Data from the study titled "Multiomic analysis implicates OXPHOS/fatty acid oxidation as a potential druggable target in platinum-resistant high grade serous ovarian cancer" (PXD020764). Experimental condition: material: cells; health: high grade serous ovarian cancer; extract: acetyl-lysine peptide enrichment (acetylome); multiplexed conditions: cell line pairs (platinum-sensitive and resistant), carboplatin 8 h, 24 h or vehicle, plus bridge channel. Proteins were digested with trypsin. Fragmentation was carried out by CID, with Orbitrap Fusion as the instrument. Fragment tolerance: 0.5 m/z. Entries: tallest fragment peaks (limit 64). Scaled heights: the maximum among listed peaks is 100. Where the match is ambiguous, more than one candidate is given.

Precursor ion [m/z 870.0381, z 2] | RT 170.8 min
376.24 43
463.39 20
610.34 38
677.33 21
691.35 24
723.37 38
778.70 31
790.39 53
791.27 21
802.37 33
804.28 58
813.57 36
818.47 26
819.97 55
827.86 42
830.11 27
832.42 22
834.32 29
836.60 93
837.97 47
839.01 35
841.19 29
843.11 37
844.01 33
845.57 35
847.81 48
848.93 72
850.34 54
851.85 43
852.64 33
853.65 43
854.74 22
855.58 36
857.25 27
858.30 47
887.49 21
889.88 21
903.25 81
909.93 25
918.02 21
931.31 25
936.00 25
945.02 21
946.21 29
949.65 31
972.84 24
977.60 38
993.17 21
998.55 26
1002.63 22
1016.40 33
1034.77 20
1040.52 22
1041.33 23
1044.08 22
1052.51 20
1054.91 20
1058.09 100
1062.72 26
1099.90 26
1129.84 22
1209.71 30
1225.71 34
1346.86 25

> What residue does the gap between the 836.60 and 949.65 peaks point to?
The separation is 113.05, consistent with leucine or isoleucine (L/I) at residue mass 113.08.

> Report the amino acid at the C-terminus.
K (lysine).

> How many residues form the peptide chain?
The peptide is 10 residues long.

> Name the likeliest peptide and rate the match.
[TMT6plex]-YHFLILLFSK[TMT6plex]
Est. probability: 99%

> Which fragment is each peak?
{"376.24": "y1", "463.39": "y2", "610.34": "y3", "723.37": "y4", "836.60": "y5", "949.65": "y6", "1062.72": "y7", "1209.71": "y8", "1346.86": "y9", "677.33": "b3", "790.39": "b4", "818.47": "y5-H2O", "998.55": "b6-H2O", "791.27": "b4 13C"}

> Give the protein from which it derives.
FACT complex subunit SSRP1 (SSRP1, Q08945), residues 270 to 279.

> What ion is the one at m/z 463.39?
The ion y2 gives the peak at m/z 463.39; it corresponds to the last 2 residues (SK), charge 1+.